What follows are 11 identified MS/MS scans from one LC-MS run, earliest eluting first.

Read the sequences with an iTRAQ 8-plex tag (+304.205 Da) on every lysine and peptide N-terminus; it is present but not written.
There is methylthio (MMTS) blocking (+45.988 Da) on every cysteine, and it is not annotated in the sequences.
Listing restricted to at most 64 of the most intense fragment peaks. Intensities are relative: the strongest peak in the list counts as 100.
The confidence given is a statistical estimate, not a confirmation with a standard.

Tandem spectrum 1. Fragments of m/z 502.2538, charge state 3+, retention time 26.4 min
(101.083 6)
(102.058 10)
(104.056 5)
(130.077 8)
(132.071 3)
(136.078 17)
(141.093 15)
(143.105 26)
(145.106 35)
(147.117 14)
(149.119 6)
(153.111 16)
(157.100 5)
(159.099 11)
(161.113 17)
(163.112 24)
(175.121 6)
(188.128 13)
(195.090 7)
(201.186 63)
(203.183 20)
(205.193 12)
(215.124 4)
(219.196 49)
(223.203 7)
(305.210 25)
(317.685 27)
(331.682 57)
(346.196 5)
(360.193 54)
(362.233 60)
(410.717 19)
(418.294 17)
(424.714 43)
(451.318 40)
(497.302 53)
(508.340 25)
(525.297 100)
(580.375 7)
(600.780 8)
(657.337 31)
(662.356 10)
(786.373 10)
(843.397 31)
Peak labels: {"451.318": "y1+", "508.340": "y2+", "657.337": "y3+", "786.373": "y4+", "843.397": "y5+", "362.233": "b1+", "525.297": "b2+", "662.356": "b3+", "331.682": "b3++", "360.193": "b4++", "424.714": "b5++", "497.302": "a2+", "136.078": "immonium Y", "305.210": "cleaved tag"}
Top hit: GYHGECGK
Estimated confidence: 99%
Explained intensity: 54%; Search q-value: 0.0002; Neutral mass: 1503.740 Da

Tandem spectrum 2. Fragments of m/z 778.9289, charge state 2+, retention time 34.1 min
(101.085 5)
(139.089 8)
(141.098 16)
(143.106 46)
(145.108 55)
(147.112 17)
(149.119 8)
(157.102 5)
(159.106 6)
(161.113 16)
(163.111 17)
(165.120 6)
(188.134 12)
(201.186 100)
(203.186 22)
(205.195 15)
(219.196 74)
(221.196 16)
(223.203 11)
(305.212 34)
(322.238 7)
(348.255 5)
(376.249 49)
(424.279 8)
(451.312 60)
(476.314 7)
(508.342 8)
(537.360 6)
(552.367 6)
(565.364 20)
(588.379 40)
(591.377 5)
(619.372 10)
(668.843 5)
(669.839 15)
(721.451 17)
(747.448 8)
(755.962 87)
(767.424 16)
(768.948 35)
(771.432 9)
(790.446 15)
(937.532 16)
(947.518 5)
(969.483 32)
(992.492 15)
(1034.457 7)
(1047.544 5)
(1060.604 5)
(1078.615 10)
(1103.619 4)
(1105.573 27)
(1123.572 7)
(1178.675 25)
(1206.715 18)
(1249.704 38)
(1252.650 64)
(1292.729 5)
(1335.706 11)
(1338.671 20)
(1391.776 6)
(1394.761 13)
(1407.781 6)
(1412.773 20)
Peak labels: {"451.312": "y1+", "588.379": "y2+", "790.446": "y4+", "992.492": "y6+", "1105.573": "y7+", "565.364": "b2+", "767.424": "b4+", "969.483": "b6+", "424.279": "a1+", "537.360": "a2+", "305.212": "cleaved tag"}
Top hit: FISDSDHK
Estimated confidence: 99%
Explained intensity: 21%; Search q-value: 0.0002; Neutral mass: 1555.843 Da

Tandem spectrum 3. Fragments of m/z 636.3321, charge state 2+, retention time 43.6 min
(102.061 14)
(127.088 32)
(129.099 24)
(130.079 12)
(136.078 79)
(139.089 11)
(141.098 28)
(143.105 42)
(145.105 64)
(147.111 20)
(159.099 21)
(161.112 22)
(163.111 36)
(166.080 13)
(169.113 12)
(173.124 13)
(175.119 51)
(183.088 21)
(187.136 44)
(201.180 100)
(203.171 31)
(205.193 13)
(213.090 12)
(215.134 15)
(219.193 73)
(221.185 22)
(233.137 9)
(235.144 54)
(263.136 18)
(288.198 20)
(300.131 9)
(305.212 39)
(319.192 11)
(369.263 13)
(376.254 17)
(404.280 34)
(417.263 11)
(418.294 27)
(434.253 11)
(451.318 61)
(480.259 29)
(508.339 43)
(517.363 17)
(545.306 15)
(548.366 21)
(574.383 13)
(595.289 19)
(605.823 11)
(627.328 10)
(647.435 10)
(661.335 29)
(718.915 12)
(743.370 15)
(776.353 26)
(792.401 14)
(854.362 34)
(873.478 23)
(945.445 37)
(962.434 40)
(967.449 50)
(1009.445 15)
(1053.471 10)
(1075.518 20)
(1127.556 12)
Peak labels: {"175.119": "y1+", "480.259": "y4+", "595.289": "y5+", "854.362": "y8+", "418.294": "b1+", "792.401": "b5+", "627.328": "parent-H2O++", "305.212": "cleaved tag"}
Top hit: ISGDDAFSR
Estimated confidence: 90%
Explained intensity: 13%; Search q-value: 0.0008; Neutral mass: 1270.650 Da

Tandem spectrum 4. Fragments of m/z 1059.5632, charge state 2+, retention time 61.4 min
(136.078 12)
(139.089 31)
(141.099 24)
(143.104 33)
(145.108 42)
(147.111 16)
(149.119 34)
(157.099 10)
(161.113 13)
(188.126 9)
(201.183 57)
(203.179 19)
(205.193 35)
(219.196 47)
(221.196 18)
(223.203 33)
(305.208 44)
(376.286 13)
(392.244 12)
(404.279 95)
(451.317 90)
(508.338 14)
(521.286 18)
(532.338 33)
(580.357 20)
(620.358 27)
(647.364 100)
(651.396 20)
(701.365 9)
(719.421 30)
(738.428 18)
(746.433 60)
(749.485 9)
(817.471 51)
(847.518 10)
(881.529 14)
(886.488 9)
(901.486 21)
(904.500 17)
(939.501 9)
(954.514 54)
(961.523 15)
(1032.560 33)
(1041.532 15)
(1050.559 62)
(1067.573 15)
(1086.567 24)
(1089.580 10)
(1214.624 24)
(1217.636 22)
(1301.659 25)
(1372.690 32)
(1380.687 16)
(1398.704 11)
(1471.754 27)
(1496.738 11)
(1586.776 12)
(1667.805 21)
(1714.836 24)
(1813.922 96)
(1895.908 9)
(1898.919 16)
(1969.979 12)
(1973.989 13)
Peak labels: {"451.317": "y1+", "580.357": "y2+", "651.396": "y3+", "738.428": "y4+", "901.486": "y5+", "1086.567": "y7+", "1214.624": "y9+", "1301.659": "y10+", "1372.690": "y11+", "1471.754": "y12+", "1586.776": "y13+", "1714.836": "y14+", "404.279": "b1+", "532.338": "b2+", "647.364": "b3+", "746.433": "b4+", "817.471": "b5+", "904.500": "b6+", "961.523": "b7+", "1032.560": "b8+", "1089.580": "b9+", "1217.636": "b10+", "1380.687": "b11+", "1667.805": "b14+", "886.488": "b6-H2O+", "376.286": "a1+", "1050.559": "parent-H2O++"}
Top hit: VQDVASGAGQYSAEK
Estimated confidence: 99%
Explained intensity: 50%; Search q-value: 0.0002; Neutral mass: 2117.112 Da

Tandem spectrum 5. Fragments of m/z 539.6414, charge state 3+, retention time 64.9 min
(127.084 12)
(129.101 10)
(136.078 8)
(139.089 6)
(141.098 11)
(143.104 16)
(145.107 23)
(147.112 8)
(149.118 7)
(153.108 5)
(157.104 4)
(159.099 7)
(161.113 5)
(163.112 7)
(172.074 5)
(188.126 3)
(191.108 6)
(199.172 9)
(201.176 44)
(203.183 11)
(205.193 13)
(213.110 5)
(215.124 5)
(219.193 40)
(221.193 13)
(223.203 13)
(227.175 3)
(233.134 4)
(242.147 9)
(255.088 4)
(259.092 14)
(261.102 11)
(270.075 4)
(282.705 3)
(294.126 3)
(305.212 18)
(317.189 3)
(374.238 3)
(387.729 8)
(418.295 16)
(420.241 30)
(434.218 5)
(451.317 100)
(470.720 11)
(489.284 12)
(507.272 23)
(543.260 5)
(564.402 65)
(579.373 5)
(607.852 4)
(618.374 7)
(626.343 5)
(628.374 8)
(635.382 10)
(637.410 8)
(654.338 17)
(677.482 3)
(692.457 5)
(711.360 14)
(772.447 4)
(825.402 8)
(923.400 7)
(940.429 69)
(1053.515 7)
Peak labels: {"451.317": "y1+", "564.402": "y2+", "282.705": "y2++", "677.482": "y3+", "420.241": "b1+", "507.272": "b2+", "654.338": "b3+", "711.360": "b4+", "825.402": "b5+", "940.429": "b6+", "1053.515": "b7+", "923.400": "b6-NH3+", "626.343": "a3+", "227.175": "int. II", "305.212": "cleaved tag"}
Top hit: DSFGNDIIK
Estimated confidence: 99%
Explained intensity: 45%; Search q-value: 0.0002; Neutral mass: 1615.902 Da

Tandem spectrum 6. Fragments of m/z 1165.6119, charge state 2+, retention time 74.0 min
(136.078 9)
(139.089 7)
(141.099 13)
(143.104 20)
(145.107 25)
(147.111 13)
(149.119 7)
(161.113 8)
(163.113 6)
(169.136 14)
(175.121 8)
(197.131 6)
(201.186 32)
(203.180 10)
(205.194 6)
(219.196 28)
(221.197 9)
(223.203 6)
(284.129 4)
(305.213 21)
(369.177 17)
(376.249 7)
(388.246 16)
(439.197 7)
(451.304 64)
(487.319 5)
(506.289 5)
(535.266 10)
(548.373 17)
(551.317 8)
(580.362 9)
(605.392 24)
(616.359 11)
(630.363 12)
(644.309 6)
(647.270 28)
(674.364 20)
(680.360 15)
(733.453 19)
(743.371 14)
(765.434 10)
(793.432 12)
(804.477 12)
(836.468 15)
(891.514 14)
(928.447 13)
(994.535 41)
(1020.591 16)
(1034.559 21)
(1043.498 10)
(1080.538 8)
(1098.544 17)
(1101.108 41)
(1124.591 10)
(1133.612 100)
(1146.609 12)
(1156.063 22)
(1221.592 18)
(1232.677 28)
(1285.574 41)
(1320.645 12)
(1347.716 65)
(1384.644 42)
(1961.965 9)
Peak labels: {"580.362": "y2+", "765.434": "y4+", "836.468": "y5+", "1020.591": "y7+", "1232.677": "y9+", "551.317": "b2+", "680.360": "b3+", "793.432": "b4+", "1098.544": "b7+", "487.319": "b2-CH4SO+", "616.359": "b3-CH4SO+", "1080.538": "b7-H2O+", "1133.612": "parent-CH4SO++", "305.213": "cleaved tag"}
Top hit: M(ox)VELM(ox)GTPDAIANAEK
Estimated confidence: 90%
Explained intensity: 24%; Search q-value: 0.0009; Neutral mass: 2329.209 Da

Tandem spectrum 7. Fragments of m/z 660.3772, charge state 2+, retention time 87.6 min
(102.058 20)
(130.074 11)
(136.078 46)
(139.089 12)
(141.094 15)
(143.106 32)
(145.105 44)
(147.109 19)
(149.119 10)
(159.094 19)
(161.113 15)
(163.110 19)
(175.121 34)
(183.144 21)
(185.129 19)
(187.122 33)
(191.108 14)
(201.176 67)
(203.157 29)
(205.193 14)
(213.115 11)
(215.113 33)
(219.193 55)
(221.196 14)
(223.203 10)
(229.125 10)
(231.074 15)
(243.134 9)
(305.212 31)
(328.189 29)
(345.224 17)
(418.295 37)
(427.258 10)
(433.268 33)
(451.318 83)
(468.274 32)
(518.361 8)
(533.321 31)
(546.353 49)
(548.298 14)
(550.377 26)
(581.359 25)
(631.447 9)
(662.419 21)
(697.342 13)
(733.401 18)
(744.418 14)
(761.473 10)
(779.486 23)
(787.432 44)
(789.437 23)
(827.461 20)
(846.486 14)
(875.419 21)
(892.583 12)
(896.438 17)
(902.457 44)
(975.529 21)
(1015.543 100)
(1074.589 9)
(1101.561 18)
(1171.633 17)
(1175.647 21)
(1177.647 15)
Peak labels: {"175.121": "y1+", "345.224": "y3+", "787.432": "y7+", "902.457": "y8+", "418.295": "b1+", "533.321": "b2+", "733.401": "b4+", "846.486": "b5+", "975.529": "b6+", "1074.589": "b7+", "229.125": "y4-NH3++", "305.212": "cleaved tag"}
Top hit: LDEALEVAR
Estimated confidence: 99%
Explained intensity: 20%; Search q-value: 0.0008; Neutral mass: 1318.740 Da

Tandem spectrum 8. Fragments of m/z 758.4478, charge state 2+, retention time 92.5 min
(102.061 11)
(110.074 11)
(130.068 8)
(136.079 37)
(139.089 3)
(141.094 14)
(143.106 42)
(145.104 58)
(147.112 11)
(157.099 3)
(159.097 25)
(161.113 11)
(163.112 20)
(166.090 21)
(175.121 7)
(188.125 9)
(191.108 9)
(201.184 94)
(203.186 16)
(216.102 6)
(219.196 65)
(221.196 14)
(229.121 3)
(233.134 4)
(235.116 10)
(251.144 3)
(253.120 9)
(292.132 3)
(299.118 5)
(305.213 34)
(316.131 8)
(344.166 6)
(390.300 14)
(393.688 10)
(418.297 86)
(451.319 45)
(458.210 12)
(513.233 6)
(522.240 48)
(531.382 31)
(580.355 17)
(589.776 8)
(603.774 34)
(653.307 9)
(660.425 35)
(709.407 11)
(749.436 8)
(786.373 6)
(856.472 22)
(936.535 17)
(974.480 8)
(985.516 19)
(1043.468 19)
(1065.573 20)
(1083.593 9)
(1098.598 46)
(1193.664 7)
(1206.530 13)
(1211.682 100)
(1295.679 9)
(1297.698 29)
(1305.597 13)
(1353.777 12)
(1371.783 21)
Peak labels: {"451.319": "y1+", "709.407": "y3+", "856.472": "y4+", "985.516": "y5+", "1098.598": "y6+", "418.297": "b1+", "531.382": "b2+", "660.425": "b3+", "936.535": "b5+", "1065.573": "b6+", "390.300": "a1+", "749.436": "parent-H2O++", "305.213": "cleaved tag"}
Top hit: ILEFEEK
Estimated confidence: 99%
Explained intensity: 29%; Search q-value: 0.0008; Neutral mass: 1514.881 Da

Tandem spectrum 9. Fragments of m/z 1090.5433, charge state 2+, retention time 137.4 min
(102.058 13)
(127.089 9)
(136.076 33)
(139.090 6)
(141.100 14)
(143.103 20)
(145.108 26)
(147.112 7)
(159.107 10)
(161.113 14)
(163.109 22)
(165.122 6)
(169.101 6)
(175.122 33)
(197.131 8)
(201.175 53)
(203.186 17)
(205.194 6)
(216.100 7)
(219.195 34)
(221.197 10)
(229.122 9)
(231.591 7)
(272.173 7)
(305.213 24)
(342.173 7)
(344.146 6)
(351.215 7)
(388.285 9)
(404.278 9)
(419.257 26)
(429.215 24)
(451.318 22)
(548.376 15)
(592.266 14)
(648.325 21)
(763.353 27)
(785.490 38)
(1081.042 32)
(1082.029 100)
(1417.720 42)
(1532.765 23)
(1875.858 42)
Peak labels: {"175.122": "y1+", "785.490": "y7+", "1532.765": "y14+", "419.257": "b1+", "648.325": "b3+", "763.353": "b4+", "1875.858": "b15-NH3+", "1082.029": "parent-NH3++", "344.146": "int. DID", "305.213": "cleaved tag"}
Top hit: NNDDGTMDIDLIEAAIR
Estimated confidence: 90%
Explained intensity: 39%; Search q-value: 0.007; Neutral mass: 2179.072 Da

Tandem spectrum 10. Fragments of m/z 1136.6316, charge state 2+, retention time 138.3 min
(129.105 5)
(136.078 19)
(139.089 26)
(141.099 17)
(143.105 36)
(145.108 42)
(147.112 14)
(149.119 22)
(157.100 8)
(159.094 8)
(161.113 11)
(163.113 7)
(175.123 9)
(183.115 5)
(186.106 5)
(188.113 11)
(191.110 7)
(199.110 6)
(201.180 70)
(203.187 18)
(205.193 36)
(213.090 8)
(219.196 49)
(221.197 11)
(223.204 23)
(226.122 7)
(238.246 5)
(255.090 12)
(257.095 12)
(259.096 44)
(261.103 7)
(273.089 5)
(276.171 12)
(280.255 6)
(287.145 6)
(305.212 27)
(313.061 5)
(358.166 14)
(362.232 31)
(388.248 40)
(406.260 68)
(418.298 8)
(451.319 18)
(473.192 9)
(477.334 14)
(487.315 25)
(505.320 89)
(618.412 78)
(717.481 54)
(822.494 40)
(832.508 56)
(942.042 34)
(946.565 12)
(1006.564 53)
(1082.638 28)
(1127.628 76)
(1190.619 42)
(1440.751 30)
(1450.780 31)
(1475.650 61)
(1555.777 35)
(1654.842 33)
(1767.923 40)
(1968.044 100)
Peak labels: {"822.494": "y4+", "1082.638": "y6+", "1440.751": "y9+", "1555.777": "y10+", "1654.842": "y11+", "1767.923": "y12+", "406.260": "b1+", "618.412": "b3+", "717.481": "b4+", "832.508": "b5+", "1190.619": "b8+", "1450.780": "b10+", "942.042": "b11++", "1006.564": "b12++", "487.315": "b2-H2O+", "477.334": "a2+", "1127.628": "parent-H2O++", "305.212": "cleaved tag"}
Top hit: TVLVDNEDFLKELE
Estimated confidence: 99%
Explained intensity: 44%; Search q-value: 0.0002; Neutral mass: 2271.249 Da

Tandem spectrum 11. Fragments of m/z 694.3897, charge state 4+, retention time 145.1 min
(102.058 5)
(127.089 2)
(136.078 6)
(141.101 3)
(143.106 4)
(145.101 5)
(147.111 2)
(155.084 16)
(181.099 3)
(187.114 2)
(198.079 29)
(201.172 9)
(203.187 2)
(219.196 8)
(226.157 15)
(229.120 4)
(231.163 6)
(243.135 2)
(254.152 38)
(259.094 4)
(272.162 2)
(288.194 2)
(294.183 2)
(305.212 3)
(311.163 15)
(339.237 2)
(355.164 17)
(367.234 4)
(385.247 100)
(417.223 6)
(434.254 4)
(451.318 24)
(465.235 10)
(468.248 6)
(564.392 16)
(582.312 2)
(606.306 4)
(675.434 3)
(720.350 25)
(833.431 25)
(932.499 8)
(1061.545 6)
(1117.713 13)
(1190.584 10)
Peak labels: {"451.318": "y1+", "1117.713": "y7+", "434.254": "b1+", "606.306": "b3+", "720.350": "b4+", "833.431": "b5+", "932.499": "b6+", "1061.545": "b7+", "1190.584": "b8+", "675.434": "y3-H2O+", "355.164": "int. PAAD", "468.248": "int. PAADI", "305.212": "cleaved tag"}
Top hit: EGDNIVEEPAADIPTLLELK
Estimated confidence: 99%
Explained intensity: 31%; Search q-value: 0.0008; Neutral mass: 2773.530 Da

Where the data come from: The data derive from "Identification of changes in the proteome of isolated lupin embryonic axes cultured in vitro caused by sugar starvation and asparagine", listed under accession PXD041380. The study's record names Lupinus albus and Lupinus mutabilis. The study asks how sugar starvation and asparagine feeding change the proteome of lupin embryonic axes, with a focus on lipid breakdown, peroxisomes and autophagy. Embryonic axes of white lupin and Andean lupin were isolated from imbibed seeds and cultured for 96 h in the dark on Heller medium with or without 60 mM sucrose, each with or without 35 mM asparagine. Proteins were compared by multiplexed iTRAQ labelling in three independent experiments. Sample conditions: material: embryonic axes; time: 96 h in vitro culture; medium: Heller medium. The proteins had been digested by trypsin. Instrument used: Q Exactive.